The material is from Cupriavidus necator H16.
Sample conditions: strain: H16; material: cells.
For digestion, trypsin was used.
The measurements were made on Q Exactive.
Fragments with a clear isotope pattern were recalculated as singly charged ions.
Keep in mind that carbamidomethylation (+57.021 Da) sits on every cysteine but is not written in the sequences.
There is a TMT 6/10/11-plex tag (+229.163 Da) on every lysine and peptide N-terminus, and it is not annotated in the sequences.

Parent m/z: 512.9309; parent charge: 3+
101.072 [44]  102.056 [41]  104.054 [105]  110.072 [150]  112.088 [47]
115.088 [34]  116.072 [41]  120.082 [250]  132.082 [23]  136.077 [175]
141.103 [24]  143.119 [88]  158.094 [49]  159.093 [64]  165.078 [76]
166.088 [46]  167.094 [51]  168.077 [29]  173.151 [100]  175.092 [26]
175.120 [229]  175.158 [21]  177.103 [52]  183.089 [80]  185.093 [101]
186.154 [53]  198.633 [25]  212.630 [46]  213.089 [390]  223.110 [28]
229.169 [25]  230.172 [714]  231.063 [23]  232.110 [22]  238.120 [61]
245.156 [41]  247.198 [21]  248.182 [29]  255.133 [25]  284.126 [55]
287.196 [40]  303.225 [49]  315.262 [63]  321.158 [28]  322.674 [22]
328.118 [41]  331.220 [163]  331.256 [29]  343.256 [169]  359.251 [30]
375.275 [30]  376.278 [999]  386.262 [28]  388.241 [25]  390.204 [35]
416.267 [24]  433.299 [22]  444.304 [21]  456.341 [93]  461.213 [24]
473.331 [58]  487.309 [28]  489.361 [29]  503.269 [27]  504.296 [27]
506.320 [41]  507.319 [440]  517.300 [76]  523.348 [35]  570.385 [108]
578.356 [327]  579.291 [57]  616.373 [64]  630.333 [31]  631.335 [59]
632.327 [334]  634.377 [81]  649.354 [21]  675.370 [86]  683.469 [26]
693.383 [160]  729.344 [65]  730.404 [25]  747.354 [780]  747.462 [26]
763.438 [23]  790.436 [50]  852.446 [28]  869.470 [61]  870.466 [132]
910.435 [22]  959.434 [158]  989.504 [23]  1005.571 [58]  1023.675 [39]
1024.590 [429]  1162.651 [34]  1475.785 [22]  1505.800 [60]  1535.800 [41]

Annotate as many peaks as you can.
104.05 [immonium M] | 159.09 [immonium W] | 185.09 [int(DP-CO)] | 213.09 [int(DP)] | 230.17 [whole tag] | 231.06 [int(DD)] | 284.13 [int(PDA)] | 303.23 [a1] | 328.12 [int(DDP)] | 331.22 [b1] | 359.25 [y1-NH3] | 376.28 [y1] | 507.32 [y2] | 517.30 [b2] | 578.36 [y3] | 632.33 [b3] | 675.37 [y4-H2O] | 693.38 [y4] | 729.34 [b4-H2O] | 747.35 [b4] | 790.44 [y5] | 959.43 [b6]

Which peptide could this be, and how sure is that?
TWDDPDAMK
Assignment confidence: 0.99

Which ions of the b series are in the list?
b1, b2, b3, b4 and b6.

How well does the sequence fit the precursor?
Theoretical m/z = 512.9305, thus error = +0.8 ppm.